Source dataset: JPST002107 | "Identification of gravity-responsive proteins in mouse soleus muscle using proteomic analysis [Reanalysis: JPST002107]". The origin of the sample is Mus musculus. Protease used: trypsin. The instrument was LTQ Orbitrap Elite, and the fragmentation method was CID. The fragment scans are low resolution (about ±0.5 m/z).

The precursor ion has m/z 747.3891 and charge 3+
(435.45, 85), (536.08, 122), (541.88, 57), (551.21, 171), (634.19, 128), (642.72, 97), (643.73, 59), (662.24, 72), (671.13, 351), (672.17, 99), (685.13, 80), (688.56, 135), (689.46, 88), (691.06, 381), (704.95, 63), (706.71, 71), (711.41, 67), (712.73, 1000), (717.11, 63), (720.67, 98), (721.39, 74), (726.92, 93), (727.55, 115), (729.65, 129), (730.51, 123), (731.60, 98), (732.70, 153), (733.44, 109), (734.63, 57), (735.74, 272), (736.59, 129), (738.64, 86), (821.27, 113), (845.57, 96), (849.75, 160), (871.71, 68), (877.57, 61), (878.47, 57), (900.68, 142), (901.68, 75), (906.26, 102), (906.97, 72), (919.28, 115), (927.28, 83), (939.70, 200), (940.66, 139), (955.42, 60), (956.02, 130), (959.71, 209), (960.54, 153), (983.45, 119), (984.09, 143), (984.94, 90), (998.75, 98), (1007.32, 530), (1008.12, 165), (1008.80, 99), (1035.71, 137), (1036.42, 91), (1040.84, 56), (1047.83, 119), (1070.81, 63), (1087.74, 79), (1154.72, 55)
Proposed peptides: {"AVC[Carbamidomethyl]VLK[Carbamidomethyl]GDGPVQGTIHFEQK": "weak", "[Carbamidomethyl]-AVC[Carbamidomethyl]VLKGDGPVQGTIHFEQK": "very weak", "AVC[Carbamidomethyl]VLKGD[Carbamidomethyl]GPVQGTIHFEQK": "very weak"}
Peak identities (first sequence): 642.72 y11²⁺; 671.13 y12²⁺; 688.56 y5; 691.06 y18³⁺; 720.67 b14²⁺; 845.57 b16²⁺; 849.75 y15²⁺; 900.68 b8; 901.68 b8 M+1; 906.26 y16²⁺; 919.28 b17²⁺; 939.70 b9-H2O; 940.66 b9-H2O M+1; 959.71 y8; 960.54 y8 M+1; 1035.71 y18²⁺; 1047.83 b19²⁺; 1087.74 y9